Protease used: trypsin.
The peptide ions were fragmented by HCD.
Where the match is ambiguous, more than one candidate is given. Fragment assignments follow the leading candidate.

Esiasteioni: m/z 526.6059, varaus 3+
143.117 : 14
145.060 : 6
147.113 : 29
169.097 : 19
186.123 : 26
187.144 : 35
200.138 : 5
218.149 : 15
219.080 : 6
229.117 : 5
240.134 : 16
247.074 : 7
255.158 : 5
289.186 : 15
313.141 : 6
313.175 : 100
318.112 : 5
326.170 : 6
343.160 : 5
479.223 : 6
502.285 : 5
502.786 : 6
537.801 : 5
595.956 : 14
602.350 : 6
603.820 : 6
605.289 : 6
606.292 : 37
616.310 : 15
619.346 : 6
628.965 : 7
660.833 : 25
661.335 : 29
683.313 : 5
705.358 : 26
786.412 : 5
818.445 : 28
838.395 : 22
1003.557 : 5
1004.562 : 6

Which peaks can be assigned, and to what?
y(1) at 147.113 | y(2) at 218.149 | y(3) at 289.186 | y(6) at 606.292 | y(7) at 705.358 | y(8) at 818.445 | y(9) at 1003.557 | y(9)++ at 502.285 | y(10)++ at 537.801 | y(12)++ at 660.833 | b(2) at 145.060 | y(2)-H2O at 200.138 | b(3)-H2O at 240.134 | internal DMA at 318.112 | y(9)++ isotope at 502.786 | y(12)++ isotope at 661.335 | y(9) isotope at 1004.562

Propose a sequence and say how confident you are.
SGIDMAK[+57.0215]LVGMEAAK 90%

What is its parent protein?
Large ribosomal subunit protein uL18 (rplR, Q6MJ28, Bdellovibrio bacteriovorus), residues 70 to 84.

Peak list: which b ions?
b2.

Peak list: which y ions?
y1, y2, y3, y6, y7, y8, y9, y10 and y12.